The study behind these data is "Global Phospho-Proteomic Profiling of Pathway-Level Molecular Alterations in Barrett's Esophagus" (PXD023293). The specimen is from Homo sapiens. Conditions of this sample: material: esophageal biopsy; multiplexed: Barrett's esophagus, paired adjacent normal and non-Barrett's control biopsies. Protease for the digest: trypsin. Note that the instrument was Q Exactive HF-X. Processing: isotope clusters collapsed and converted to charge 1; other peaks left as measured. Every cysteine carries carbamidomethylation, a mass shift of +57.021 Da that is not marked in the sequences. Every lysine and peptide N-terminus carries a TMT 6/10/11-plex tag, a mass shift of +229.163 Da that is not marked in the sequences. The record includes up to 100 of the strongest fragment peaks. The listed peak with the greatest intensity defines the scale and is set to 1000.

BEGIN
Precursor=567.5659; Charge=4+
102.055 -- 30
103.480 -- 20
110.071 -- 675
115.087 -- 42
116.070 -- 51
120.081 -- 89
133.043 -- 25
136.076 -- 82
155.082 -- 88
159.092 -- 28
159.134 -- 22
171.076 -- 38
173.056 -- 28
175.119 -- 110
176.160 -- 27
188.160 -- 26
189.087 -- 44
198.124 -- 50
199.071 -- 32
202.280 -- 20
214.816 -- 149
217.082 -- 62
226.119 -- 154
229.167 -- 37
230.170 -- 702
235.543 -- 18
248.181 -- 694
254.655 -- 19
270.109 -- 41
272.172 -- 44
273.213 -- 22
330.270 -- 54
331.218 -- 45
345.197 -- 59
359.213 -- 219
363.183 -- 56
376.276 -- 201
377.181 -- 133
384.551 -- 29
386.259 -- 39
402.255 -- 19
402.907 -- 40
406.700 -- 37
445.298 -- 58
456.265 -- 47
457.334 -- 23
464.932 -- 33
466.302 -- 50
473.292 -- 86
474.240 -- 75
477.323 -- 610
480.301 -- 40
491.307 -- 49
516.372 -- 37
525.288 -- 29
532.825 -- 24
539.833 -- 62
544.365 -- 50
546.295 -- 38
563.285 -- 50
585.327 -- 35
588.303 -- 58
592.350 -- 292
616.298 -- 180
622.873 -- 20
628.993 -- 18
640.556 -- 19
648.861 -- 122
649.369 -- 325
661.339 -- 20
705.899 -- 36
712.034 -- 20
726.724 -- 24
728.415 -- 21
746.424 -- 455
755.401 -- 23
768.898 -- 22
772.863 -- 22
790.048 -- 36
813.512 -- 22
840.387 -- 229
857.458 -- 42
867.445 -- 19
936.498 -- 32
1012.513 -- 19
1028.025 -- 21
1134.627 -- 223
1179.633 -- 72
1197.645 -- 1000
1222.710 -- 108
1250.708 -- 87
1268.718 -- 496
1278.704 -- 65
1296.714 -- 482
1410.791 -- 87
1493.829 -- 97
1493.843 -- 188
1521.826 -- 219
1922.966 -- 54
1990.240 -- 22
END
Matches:
  EPCHSKVPQPGN[Deamidated]TK [99%]
Modifications: deamidation on N12; Formula: C90[13C]12H166N23[15N]3O29S; Calculated mass: 2266.2348 Da; Precursor mass error: -0.2 ppm; Share of listed intensity explained: 67%; Backbone bonds with an ion: 12 of 13; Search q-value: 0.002; Protein: Small proline-rich protein 3 (SPRR3, Q9UBC9); Position in protein: 39-52; Stretches of unproven order: P8-Q9
Peak annotations: b6 1197.65, cleaved tag 230.17, imm H 110.07, y2 477.32, a7 1268.72, b7 1296.71, y5 746.42, y4 649.37, y3 592.35, b5 840.39, b1 359.21, b9 1521.83, y1 376.28, b3 616.30, int(PQ) 226.12, b4^2 377.18, b7^2 648.86, a9 1493.83, int(PG) 155.08, b6-18 1179.63, b7-18 1278.70, int(N[Deamidated]T) 217.08, a3 588.30, int(SK) 445.30, int(PQ-28) 198.12, int(SKV) 544.37, b2 456.27, a1 331.22, int(N[Deamidated]T-28) 189.09, y6-17 857.46, int(PGN[Deamidated]) 270.11, int(N[Deamidated]T-18) 199.07, imm E 102.06, int(GN[Deamidated]) 173.06, imm C(cam) 133.04, int(KV) 457.33, y5-18 728.42